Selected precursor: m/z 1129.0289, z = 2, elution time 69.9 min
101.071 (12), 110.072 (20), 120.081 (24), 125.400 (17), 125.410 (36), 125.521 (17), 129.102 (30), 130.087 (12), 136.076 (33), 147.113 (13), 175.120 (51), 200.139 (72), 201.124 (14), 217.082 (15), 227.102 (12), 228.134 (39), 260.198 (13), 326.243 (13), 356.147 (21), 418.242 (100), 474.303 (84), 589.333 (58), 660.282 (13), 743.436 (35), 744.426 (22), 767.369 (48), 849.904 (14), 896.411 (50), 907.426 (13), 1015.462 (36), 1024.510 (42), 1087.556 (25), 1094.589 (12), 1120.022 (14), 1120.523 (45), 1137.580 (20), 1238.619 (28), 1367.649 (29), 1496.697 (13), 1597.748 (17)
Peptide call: [+57.0215]-GLSEDTTEETLKESFDGSVR
Confidence: 65%
Other candidates: none found
Precursor neutral mass: 2256.043 Da
Annotation:
  120.081 imm(F)
  175.120 y1
  200.139 a2
  201.124 internal LS
  217.082 internal SE
  228.134 b2
  418.242 y4
  660.282 b6
  767.369 y7
  849.904 y15(2+)
  896.411 y8
  907.426 y16(2+)
  1015.462 y18(2+)
  1024.510 y9
  1120.022 parent-H2O(2+)
  1120.523 parent-NH3(2+)
  1137.580 y10
  1238.619 y11
  1496.697 y13
  1597.748 y14

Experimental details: The study covers Escherichia coli and Homo sapiens. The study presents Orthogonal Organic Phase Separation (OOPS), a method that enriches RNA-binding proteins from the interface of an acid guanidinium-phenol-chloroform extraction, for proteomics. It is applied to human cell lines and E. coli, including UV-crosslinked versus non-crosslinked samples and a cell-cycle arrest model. Experimental condition: strain: HEK-293; material: cells; method: Q Exactive, data-dependent HCD, unlabeled. Digestion enzyme: trypsin. These are HCD spectra.